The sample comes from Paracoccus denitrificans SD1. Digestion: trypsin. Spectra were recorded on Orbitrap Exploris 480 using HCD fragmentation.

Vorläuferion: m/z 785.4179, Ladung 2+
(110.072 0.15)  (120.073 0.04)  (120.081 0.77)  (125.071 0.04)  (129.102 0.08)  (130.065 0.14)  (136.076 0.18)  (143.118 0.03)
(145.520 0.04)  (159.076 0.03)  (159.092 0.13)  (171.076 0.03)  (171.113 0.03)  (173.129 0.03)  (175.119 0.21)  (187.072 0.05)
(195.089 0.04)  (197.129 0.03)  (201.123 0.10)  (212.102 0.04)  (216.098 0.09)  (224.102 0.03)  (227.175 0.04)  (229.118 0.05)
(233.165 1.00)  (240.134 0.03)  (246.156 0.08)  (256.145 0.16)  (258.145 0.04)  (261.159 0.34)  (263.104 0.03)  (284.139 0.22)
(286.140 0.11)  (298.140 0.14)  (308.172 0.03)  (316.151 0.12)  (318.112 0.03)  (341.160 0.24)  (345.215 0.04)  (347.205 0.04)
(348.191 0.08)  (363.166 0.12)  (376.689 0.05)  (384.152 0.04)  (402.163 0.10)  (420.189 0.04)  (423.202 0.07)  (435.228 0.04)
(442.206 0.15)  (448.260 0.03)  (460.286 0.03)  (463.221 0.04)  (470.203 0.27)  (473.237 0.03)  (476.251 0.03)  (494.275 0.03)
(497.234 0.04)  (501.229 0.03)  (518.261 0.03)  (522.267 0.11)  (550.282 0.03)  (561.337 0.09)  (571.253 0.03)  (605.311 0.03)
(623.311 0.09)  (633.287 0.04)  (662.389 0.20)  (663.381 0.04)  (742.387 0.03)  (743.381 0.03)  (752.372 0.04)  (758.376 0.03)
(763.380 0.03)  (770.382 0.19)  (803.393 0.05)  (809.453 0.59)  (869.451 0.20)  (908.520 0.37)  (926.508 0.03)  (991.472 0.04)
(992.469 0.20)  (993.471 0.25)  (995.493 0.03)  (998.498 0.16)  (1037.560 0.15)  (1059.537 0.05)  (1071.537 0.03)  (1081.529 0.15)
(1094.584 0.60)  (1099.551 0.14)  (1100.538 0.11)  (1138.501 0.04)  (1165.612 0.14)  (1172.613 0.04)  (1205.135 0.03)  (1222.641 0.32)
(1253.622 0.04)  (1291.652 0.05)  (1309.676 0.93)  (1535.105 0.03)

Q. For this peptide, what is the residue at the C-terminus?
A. Arginine, i.e. R.

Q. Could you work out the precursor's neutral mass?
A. 1568.821 Da. Working: subtract the proton mass 1.00728 from the m/z, then multiply by 2.

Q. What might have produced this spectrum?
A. FISGAGEVFTTLTAR (0.99)

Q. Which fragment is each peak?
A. {"175.119": "y1 +R", "246.156": "y2 +A", "347.205": "y3 +T", "460.286": "y4 +L", "561.337": "y5 +T", "662.389": "y6 +T", "809.453": "y7 +F", "908.520": "y8 +V", "1037.560": "y9 +E", "1094.584": "y10 +G", "1165.612": "y11 +A", "1222.641": "y12 +G", "1309.676": "y13 +S", "261.159": "b2 +FI", "348.191": "b3 +S", "476.251": "b5 +GA", "1291.652": "y13-H2O", "743.381": "b8-H2O", "233.165": "a2", "159.076": "int. GE-CO", "173.129": "int. IS-CO", "187.072": "int. GE", "201.123": "int. IS", "216.098": "int. SGA", "229.118": "int. EV", "240.134": "int. ISG-H2O", "258.145": "int. ISG", "286.140": "int. GEV", "120.081": "immonium F"}

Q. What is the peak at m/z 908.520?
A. m/z 908.520 represents y8, namely the last 8 residues (VFTTLTAR), charge 1+.